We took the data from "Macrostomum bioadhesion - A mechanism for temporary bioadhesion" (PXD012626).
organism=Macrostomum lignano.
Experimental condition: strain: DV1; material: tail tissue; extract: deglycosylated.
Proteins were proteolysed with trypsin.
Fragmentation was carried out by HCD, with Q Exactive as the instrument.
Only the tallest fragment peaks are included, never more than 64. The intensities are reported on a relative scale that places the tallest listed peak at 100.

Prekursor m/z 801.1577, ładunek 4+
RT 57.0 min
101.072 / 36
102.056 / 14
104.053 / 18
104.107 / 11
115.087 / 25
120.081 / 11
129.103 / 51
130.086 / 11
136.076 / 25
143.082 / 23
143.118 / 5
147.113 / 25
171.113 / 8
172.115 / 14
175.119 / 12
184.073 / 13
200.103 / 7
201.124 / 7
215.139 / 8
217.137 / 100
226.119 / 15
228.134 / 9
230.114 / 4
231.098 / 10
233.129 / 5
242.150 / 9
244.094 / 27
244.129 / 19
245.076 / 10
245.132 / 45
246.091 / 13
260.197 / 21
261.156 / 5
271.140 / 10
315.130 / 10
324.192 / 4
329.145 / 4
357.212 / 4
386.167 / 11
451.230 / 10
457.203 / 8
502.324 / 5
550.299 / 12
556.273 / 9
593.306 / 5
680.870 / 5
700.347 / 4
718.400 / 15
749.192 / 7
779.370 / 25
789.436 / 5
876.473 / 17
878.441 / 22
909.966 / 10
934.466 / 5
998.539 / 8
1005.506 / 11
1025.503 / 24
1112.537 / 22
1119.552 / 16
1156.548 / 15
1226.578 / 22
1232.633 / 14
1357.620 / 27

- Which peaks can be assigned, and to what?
  129.103 = y1-H2O | 101.072 = imm. Q | 147.113 = y1 | 115.087 = a2 | 143.082 = b2 | 260.197 = y2 | 876.473 = y8 | 1119.552 = y10 | 1156.548 = b11 | 718.400 = y6 | 1232.633 = y11 | 102.056 = imm. E | 130.086 = y1-NH3 | 1005.506 = y9 | 386.167 = b4 | 909.966 = y16++ | 271.140 = b3 | 315.130 = internal AQD | 556.273 = b6 | 457.203 = b5 | 502.324 = y4 | 789.436 = y7 | 680.870 = y12++ | 357.212 = internal DKI

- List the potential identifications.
  AAQDAVDKIDEVQTEIDKLNESASEEILK (prob. 0.99)
Likely interfering peptide: MIMNSFVNDVFER (2+, m/z 801.38): 175.119 = y1 | 245.132 = b2 | 451.230 = y3 | 550.299 = y4 | 779.370 = y6 | 878.441 = y7 | 1025.503 = y8 | 1112.537 = y9 | 1226.578 = y10 | 1357.620 = y11